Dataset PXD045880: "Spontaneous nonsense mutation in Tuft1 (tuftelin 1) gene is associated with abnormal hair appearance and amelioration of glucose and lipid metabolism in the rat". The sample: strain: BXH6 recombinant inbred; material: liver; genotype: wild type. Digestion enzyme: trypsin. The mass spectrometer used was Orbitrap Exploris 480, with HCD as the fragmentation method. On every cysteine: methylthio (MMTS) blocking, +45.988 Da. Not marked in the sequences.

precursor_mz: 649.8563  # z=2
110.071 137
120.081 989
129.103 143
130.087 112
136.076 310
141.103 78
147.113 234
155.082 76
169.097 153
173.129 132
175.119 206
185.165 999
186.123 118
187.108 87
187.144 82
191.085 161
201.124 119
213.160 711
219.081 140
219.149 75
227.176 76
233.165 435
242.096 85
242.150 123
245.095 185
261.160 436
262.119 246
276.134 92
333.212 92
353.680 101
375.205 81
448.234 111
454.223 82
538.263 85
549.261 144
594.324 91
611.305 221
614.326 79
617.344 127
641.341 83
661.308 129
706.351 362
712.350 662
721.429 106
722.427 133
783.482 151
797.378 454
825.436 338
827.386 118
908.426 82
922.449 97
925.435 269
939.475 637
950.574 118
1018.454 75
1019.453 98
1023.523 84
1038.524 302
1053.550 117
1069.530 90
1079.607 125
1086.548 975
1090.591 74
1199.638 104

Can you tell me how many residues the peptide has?
The peptide is 11 residues long.

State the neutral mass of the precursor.
With 1.00728 as the proton mass, (m/z − 1.00728) × 2 = 1297.698 Da.

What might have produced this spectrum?
VLFNITYDSVK (99%)

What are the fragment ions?
147.113 is y1 +K, 333.212 is y3 +SV, 448.234 is y4 +D, 611.305 is y5 +Y, 712.350 is y6 +T, 825.436 is y7 +I, 939.475 is y8 +N, 1086.548 is y9 +F, 1199.638 is y10 +L, 213.160 is b2 +VL, 129.103 is y1-H2O, 130.087 is y1-NH3, 922.449 is y8-NH3, 1069.530 is y9-NH3, 185.165 is a2, 641.341 is prec-NH3²⁺, 169.097 is int(SV-H2O), 187.108 is int(SV), 233.165 is int(LF-CO), 261.160 is int(LF), 262.119 is int(FN), 375.205 is int(LFN), 120.081 is Imm-F, 136.076 is Imm-Y